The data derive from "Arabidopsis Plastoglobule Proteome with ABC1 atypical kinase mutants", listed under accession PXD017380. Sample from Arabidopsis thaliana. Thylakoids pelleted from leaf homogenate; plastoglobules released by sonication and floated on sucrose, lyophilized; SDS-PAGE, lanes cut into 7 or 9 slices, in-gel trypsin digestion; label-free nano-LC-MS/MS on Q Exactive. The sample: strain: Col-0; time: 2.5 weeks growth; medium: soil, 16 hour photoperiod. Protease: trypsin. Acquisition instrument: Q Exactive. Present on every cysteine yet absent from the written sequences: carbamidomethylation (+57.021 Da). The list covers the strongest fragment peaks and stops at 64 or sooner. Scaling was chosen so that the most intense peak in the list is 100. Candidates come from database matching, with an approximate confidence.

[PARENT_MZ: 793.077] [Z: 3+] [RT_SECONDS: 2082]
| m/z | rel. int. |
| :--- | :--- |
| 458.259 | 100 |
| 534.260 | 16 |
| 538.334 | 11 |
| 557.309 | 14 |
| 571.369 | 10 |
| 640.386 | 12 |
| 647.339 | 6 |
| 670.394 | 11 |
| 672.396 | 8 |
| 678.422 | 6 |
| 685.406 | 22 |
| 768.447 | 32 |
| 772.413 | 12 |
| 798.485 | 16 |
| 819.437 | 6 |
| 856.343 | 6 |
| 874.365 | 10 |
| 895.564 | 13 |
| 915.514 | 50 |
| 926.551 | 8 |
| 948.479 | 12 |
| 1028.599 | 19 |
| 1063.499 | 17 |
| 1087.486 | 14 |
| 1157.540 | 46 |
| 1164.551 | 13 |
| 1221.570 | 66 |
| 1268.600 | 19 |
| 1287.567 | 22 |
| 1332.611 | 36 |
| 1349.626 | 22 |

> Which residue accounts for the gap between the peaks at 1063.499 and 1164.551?
A gap of 101.052 fits threonine (T), residue mass 101.048.

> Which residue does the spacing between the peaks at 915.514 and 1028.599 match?
Difference 113.085, in line with leucine or isoleucine (L/I) (residue mass 113.084).

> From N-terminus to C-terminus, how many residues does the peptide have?
It has 21 residues.

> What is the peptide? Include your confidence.
MVKPALQFIQGTDEM[Oxidation]TIPDVK (99%)

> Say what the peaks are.
y4	458.259
y6	672.396
y7	819.437
y8	948.479
y9	1063.499
y10	1164.551
y11	1221.570
y12	1349.626
b6	640.386
b7	768.447
b8	915.514
b9	1028.599
y12-NH3	1332.611
int. PALQF	557.309
int. PALQFI	670.394

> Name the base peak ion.
The annotation at m/z 458.259 is y4, which stands for the last 4 residues (PDVK), charge 1+.

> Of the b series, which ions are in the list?
b6, b7, b8 and b9.

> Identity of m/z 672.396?
The ion at m/z 672.396 is y6, corresponding to the last 6 residues (TIPDVK), charge 1+.

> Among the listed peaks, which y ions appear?
y4, y6, y7, y8, y9, y10, y11 and y12.